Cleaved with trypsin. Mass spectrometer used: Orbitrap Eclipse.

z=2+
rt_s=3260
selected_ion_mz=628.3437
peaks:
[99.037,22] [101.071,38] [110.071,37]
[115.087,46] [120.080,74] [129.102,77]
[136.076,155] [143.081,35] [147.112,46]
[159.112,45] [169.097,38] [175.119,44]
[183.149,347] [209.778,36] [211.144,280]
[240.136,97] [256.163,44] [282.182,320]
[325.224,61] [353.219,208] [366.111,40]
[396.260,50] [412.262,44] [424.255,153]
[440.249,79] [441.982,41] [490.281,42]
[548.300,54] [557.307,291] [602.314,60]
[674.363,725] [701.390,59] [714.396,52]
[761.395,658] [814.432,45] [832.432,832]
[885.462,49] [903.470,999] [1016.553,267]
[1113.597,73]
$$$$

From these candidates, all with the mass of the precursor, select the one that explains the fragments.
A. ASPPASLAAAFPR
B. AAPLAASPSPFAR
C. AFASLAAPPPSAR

B

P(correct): 99%
Interpreted peaks:
  115.087 a2
  120.080 imm. F
  143.081 b2
  169.097 int AP
  175.119 y1
  183.149 int PL-CO
  211.144 int PL
  240.136 b3
  282.182 int APL
  325.224 a4
  353.219 b4
  396.260 a5
  424.255 b5
  440.249 int PLAAS
  490.281 y4
  548.300 y11-H2O++
  557.307 y11++
  674.363 y6
  761.395 y7
  832.432 y8
  885.462 y9-H2O
  903.470 y9
  1016.553 y10
  1113.597 y11